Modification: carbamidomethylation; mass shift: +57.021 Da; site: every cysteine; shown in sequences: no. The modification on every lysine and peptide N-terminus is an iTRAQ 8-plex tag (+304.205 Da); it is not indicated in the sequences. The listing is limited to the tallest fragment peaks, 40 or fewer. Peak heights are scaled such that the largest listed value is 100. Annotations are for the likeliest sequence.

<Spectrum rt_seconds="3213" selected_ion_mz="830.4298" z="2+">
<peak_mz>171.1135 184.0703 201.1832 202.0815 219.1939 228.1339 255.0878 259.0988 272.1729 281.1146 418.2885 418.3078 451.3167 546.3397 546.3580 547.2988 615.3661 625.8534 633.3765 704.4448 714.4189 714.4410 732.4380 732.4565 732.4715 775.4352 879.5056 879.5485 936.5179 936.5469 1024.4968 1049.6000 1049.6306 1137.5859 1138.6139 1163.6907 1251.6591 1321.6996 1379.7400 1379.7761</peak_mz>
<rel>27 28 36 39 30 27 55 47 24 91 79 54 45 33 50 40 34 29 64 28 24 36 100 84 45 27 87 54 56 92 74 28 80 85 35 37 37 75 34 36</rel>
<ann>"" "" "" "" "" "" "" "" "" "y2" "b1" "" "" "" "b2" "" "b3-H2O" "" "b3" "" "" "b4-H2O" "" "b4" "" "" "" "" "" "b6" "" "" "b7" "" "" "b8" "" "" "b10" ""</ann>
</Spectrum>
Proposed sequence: LQSVFGLNSEFD 99%
Chemical formula: C68[13C]7H114N17[15N]O24; Precursor error: -0.5 ppm; Explained intensity: 34%; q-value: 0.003; Termini: one end was not made by the enzyme; Order taken from the database: F5-G6, S9-E10, F11-D12

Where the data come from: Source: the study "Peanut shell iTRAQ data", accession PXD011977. The specimen is from Arachis hypogaea. Sample conditions: run type: fraction series; material: shell; extract: high-pH reversed-phase peptide fraction; itraq channels: mixed treatment conditions. Proteolytic enzyme: trypsin. MS instrument: TripleTOF 5600.